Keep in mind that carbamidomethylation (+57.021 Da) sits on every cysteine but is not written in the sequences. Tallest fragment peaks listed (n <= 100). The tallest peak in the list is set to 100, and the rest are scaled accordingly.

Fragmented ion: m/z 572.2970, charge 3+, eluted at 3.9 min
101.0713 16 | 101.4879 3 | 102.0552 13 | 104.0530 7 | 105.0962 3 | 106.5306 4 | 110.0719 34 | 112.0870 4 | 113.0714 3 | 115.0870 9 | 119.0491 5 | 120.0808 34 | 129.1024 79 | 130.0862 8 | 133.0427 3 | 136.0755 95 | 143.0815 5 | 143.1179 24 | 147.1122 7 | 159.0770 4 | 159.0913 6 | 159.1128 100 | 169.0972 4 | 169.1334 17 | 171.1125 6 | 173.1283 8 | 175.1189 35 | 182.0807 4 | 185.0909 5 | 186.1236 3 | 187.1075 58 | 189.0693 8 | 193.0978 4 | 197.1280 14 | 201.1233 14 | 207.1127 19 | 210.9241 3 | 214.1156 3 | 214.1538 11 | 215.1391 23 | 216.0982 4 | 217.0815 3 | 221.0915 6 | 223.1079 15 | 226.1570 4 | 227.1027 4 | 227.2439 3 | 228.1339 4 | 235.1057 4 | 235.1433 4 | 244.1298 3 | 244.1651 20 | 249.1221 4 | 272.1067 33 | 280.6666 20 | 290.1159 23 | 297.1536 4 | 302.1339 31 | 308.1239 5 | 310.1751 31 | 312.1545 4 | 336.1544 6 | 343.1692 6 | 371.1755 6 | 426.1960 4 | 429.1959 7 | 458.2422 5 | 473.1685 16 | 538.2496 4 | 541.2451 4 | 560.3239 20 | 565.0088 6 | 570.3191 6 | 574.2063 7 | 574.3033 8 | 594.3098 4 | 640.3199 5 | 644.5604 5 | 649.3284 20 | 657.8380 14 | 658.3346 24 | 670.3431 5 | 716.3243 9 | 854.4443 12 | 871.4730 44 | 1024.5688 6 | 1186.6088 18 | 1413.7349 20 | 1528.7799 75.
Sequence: SVDVQSVEPVDQRTR 0.99
Mods: none; Molecular formula: C70H119N23O27; Calculated mass: 1713.8646 Da; Matched intensity: 41%; Backbone bonds with an ion: 7 of 14; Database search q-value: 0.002; Organism: Mus musculus; Measured neutral mass: 1713.869 Da
Assigned peaks:
m/z 159.1128: a2
m/z 1528.7799: y13
m/z 187.1075: b2
m/z 871.4730: y7
m/z 175.1189: y1
m/z 302.1339: b3
m/z 658.3346: y5-NH3
m/z 280.6666: y4^2
m/z 1413.7349: y12
m/z 649.3284: y11-NH3^2
m/z 560.3239: y4
m/z 1186.6088: y10
m/z 101.0713: imm(Q)
m/z 657.8380: y11^2
m/z 102.0552: imm(E)
m/z 854.4443: y7-NH3
m/z 112.0870: imm(R-NH3)
m/z 169.0972: b2-H2O
m/z 312.1545: internal PVD

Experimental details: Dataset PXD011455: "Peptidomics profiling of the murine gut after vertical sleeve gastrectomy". The sample was taken from Mus musculus. Recorded for this sample: extract: 80% acetonitrile supernatant, HLB solid phase extraction, reduced and alkylated peptides. Note that the peptides were measured with no protease digestion. Measurements were performed with Q Exactive as the instrument.